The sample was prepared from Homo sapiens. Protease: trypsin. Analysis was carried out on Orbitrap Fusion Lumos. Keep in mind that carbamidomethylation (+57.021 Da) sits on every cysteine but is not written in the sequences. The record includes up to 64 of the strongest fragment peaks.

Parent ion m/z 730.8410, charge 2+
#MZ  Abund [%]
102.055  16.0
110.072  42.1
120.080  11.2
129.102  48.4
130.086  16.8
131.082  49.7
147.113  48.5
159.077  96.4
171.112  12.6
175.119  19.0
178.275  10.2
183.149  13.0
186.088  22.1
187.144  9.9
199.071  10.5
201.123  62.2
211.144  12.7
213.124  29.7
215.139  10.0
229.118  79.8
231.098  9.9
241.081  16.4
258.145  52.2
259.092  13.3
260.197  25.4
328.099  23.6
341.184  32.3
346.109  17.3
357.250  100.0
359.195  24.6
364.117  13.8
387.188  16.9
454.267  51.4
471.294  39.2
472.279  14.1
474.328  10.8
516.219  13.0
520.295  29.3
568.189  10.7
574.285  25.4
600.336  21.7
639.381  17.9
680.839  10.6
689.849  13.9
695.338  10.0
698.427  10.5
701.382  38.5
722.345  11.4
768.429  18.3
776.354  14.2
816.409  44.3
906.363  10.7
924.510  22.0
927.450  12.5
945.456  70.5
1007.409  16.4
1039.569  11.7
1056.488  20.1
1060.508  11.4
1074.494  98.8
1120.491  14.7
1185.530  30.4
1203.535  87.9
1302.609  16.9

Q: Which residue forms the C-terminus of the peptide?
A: It is lysine (K).

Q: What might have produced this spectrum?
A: SAVEEEDTENPLK
ID confidence: high, 99%

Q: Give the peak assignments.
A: 102.055 [imm E]; 129.102 [y(1)-H2O]; 130.086 [y(1)-NH3]; 131.082 [a(2)]; 147.113 [y(1)]; 159.077 [b(2)]; 171.112 [int AV]; 183.149 [int PL-CO]; 201.123 [int VE-CO]; 211.144 [int PL]; 229.118 [int VE]; 231.098 [int TE]; 241.081 [int EE-H2O]; 258.145 [b(3)]; 259.092 [int EE]; 260.197 [y(2)]; 357.250 [y(3)]; 359.195 [a(4)]; 387.188 [b(4)]; 454.267 [y(4)-NH3]; 471.294 [y(4)]; 600.336 [y(5)]; 701.382 [y(6)]; 816.409 [y(7)]; 927.450 [y(8)-H2O]; 945.456 [y(8)]; 1056.488 [y(9)-H2O]; 1074.494 [y(9)]; 1185.530 [y(10)-H2O]; 1203.535 [y(10)]; 1302.609 [y(11)]